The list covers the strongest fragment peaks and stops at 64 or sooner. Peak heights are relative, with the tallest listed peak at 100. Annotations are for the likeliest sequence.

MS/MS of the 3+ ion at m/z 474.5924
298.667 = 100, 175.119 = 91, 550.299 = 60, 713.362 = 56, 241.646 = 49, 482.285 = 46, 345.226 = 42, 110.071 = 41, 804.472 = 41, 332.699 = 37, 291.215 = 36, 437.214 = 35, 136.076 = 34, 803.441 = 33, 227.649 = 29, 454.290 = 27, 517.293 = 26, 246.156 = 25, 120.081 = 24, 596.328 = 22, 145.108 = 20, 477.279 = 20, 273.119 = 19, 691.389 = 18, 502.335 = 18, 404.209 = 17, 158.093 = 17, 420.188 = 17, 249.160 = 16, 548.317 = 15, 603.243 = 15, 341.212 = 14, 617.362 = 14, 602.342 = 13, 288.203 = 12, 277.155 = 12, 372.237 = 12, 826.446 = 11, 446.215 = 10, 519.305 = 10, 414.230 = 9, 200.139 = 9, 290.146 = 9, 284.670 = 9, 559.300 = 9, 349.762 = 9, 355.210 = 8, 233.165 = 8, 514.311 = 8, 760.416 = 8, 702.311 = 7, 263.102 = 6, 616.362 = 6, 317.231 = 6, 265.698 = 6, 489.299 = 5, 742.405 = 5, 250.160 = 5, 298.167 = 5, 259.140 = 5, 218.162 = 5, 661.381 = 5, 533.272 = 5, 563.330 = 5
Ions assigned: 175.119: y1; 290.146: y2; 437.214: y3; 550.299: y4; 713.362: y5; 826.446: y6; 246.156: b1; 345.226: b2; 482.285: b3; 241.646: b3^2; 596.328: b4; 298.667: b4^2; 355.210: b5^2; 158.093: y1-NH3; 273.119: y2-NH3; 420.188: y3-NH3; 533.272: y4-NH3; 218.162: a1; 317.231: a2; 454.290: a3; 249.160: LY-CO internal; 263.102: FD internal; 277.155: LY internal; 110.071: imm H; 120.081: imm F; 136.076: imm Y; 145.108: intact tag
Call: (itraq4)-TVHNLYLFDR (prob. 0.99)
Modified residues: an iTRAQ 4-plex tag on the N-terminus
Elemental formula: C63[13C]3H100N17[15N]O17
Monoisotopic mass: 1420.7585 Da
Share of listed intensity explained: 61%
Cleavages seen: 9 of 9
Species: Mus musculus
Residues the ladder does not order: none

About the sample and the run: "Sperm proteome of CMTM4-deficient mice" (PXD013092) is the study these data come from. The specimen is from Mus musculus. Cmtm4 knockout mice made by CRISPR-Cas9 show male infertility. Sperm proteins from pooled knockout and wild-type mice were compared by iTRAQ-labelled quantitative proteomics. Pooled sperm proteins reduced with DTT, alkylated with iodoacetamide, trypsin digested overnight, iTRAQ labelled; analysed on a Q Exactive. The sample: material: sperm; itraq mix: Cmtm4 knockout and wild type. Protein digestion was performed with trypsin. The peptides were measured on Q Exactive.